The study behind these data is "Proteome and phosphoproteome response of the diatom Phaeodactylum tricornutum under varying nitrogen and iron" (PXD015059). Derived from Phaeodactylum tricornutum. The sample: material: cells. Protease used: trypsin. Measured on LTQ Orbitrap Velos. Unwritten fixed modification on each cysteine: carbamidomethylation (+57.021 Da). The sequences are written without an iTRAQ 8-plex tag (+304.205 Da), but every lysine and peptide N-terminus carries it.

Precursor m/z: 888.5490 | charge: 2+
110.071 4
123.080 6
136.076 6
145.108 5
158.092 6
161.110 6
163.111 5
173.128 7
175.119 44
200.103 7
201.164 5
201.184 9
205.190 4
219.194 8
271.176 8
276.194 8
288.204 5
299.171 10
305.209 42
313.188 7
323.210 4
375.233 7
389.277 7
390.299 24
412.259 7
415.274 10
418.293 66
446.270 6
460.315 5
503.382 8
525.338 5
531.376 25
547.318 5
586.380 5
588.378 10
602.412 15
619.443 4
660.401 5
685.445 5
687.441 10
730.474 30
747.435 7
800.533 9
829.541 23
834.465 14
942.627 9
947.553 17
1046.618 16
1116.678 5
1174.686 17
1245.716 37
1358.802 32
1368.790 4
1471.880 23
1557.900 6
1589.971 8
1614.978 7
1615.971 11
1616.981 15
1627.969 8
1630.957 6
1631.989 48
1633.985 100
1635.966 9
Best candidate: LIAQVISSLTASLR
P(correct): 99%
Lower-ranked matches: -
Chemical formula: C72[13C]7H142N21[15N]O23 | Calculated monoisotopic mass: 1775.0823 Da | Explained intensity: 58% | Bond coverage: 13 of 13 | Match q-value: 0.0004 | Protein match: Tubulin alpha chain (Q5G916) | Species: Phaeodactylum tricornutum | Residues the ladder does not order: none
Fragment ions: 418.29 [b1]; 175.12 [y1]; 305.21 [tag ion]; 1245.72 [y12]; 1358.80 [y13]; 730.47 [b4]; 531.38 [b2]; 390.30 [a1]; 829.54 [b5]; 1471.88 [b12-NH3]; 947.55 [y9]; 1174.69 [y11]; 1046.62 [y10]; 602.41 [b3]; 834.47 [y8]; 299.17 [int. AQV]; 942.63 [b6]; 503.38 [a2]; 271.18 [y2-NH3]; 200.10 [int. AQ]; 375.23 [y3]; 747.44 [y7]; 313.19 [int. IAQ]; 158.09 [y1-NH3]; 446.27 [y4]; 288.20 [y2]; 660.40 [y6]; 547.32 [y5]; 1116.68 [b8]